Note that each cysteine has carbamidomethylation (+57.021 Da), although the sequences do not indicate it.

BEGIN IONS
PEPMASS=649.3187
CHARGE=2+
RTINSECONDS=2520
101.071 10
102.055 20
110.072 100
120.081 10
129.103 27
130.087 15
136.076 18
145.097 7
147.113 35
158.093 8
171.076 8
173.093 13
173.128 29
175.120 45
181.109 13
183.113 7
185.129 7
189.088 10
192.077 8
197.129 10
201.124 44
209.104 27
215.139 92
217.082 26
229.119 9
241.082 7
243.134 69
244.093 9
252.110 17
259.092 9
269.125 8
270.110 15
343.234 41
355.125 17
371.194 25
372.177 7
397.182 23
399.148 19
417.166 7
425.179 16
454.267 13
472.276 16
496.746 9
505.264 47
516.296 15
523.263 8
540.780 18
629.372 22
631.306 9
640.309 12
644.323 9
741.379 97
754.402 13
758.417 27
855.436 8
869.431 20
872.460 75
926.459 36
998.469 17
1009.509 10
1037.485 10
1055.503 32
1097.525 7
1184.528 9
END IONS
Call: IEEGGAPGDEPVK, probability 99%
Chemical formula: C55H88N14O22; Theoretical neutral mass: 1296.6198 Da; Mass error: +2.4 ppm; Share of listed intensity explained: 43%; Cleavages seen: 8 of 12; Source protein: Caveolin-1 (cav-1, Q94051); Location: 60-72; Protein's organism: Caenorhabditis elegans; Specificity: one end was not made by the enzyme; Stretches of unproven order: I1-E2, G5-A6, G8-D9, P11-V12
Annotated peaks: 102.055 = imm(E), 129.103 = y1-H2O+, 130.087 = y1-NH3+, 147.113 = y1+, 215.139 = a2+, 243.134 = b2+, 244.093 = internal-EGG, 270.110 = internal-PGD, 343.234 = y3+, 371.194 = y7++, 372.177 = b3+, 399.148 = internal-PGDE, 454.267 = y4-H2O+, 472.276 = y4+, 640.309 = parent-H2O++, 644.323 = y6+, 741.379 = y7+, 869.431 = y9+, 926.459 = y10+, 1037.485 = y11-H2O+, 1055.503 = y11+

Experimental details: Species listed for the study: Caenorhabditis elegans and Homo sapiens. Digestion of the proteins employed trypsin. Run on Q Exactive HF, fragmented with HCD.